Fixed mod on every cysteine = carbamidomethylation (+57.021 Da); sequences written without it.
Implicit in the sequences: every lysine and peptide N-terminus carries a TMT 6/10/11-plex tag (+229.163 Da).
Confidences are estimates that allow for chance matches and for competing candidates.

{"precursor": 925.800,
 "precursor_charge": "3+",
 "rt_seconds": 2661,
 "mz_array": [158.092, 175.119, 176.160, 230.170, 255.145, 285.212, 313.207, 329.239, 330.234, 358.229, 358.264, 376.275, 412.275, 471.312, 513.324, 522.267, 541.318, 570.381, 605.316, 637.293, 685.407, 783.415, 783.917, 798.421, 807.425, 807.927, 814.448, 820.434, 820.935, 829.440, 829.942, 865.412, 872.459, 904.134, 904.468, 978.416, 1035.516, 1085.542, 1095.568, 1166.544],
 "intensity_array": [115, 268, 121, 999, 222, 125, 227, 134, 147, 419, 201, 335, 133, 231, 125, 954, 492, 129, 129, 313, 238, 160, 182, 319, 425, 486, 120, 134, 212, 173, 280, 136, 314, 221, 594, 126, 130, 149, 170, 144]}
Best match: M[+15.9949]VEPENAVTITPLRPEDDYSPR via the M+1 peak [weak]
Annotated peaks: 158.09 (y(1)-17), 175.12 (y(1)), 230.17 (cleaved tag), 255.15 (y(2)-17), 412.28 (b(2)-64), 522.27 (y(4)), 541.32 (b(3)-64), 605.32 (b(3)), 637.29 (y(5)), 904.13 (precursor-64(3+)), 904.47 (precursor-64(3+)+i), 978.42 (y(8)), 1085.54 (y(19)(2+))

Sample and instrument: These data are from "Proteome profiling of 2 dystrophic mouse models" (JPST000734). Biological source: Mus musculus. Experimental condition: strain: C57BL/6 background; material: tibialis anterior muscle; health: mixed: healthy and Duchenne muscular dystrophy models; time: 80 weeks of age; multiplexed genotypes: wild type, mdx, mdx52 (3 mice each); fraction: IEF fraction 26. The sample was digested using trypsin. Note that the data were acquired on Q Exactive with HCD fragmentation.